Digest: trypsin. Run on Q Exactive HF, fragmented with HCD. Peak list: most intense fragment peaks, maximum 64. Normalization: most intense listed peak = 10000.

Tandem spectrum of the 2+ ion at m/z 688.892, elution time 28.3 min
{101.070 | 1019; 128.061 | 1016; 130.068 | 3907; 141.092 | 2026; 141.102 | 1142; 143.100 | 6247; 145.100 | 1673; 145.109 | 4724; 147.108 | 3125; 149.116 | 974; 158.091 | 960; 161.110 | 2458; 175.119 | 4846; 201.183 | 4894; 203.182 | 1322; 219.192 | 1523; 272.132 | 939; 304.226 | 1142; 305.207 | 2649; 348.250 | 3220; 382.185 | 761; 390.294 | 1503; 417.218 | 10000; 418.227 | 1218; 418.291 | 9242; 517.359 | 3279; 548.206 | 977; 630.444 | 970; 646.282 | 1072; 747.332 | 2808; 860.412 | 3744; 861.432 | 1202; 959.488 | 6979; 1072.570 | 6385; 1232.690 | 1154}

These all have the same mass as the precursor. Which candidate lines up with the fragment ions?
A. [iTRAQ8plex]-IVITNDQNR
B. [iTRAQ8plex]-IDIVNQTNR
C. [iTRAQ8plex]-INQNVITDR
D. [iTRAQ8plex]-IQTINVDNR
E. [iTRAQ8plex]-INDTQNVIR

The answer is [iTRAQ8plex]-IVITNDQNR, option A.

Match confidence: very strong
Fragment ions: Q immonium (101.070); y1-NH3+ (158.091); y1+ (175.119); y2-NH3+ (272.132); a1+ (390.294); y3+ (417.218); b1+ (418.291); b2+ (517.359); b3+ (630.444); y5+ (646.282); y6+ (747.332); y7+ (860.412); y8+ (959.488)